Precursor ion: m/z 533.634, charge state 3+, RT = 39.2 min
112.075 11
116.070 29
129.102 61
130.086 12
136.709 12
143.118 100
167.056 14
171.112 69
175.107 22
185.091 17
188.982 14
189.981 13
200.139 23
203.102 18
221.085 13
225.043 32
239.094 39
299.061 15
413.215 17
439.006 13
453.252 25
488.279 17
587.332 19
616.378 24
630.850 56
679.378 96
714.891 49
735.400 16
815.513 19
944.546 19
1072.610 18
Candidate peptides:
* AVAPSTQEAKKEAIR (near certain, 99%)
Mods: none | Intensity explained: 61% | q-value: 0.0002 | Precursor neutral mass: 1597.880 Da
Identified fragments:
- 143.12: a2
- 171.11: b2
- 185.09: PS internal
- 200.14: AK internal
- 453.25: y12(3+)
- 488.28: y4
- 587.33: y10(2+)
- 616.38: y5
- 630.85: y11(2+)
- 679.38: y12(2+)
- 714.89: y13(2+)
- 815.51: y7
- 944.55: y8
- 1072.61: y9

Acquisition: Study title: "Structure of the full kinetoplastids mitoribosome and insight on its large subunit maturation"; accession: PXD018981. Species listed for the study: Leishmania tarentolae and Trypanosoma cruzi cruzi. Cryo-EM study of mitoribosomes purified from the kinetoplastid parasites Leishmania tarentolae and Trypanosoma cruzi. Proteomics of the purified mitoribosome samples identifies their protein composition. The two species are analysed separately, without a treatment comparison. Digestion enzyme: trypsin. Acquired on Q Exactive.